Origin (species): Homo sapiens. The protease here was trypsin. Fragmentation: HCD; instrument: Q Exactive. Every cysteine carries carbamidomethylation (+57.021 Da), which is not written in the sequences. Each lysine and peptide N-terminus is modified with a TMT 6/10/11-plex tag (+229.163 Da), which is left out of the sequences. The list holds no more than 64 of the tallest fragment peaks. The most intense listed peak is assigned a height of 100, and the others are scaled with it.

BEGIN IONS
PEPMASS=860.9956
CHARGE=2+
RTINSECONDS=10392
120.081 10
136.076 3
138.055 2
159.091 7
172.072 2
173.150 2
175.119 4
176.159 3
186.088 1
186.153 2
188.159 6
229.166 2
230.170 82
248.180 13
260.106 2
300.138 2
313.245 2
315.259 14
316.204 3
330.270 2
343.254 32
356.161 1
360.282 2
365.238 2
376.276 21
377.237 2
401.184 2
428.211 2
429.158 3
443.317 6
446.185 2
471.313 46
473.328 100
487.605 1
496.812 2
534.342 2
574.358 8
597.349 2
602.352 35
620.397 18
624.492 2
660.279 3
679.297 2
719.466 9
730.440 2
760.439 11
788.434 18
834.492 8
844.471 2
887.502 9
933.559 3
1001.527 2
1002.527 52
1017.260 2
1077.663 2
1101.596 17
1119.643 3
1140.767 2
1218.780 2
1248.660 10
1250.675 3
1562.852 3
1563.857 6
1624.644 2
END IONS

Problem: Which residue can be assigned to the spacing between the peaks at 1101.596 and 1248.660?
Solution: Subtraction gives 147.064, which matches the residue mass of phenylalanine (F) (147.068).

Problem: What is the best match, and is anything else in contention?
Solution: LQMWVDVFPK
Est. probability: 99%

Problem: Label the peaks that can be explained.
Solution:
y(2): 473.328
whole tag: 230.170
b(6): 1002.527
b(2): 471.313
b(3): 602.352
b(1): 343.254
y(1): 376.276
b(4): 788.434
y(3): 620.397
b(7): 1101.596
a(1): 315.259
a(4): 760.439
b(8): 1248.660
Imm-F: 120.081
b(5): 887.502
y(4): 719.466
a(3): 574.358
y(5): 834.492
Imm-W: 159.091
a(2): 443.317
y(6): 933.559
y(8): 1250.675
y(7): 1119.643
int(WVD): 401.184
int(QMW): 446.185
int(QM): 260.106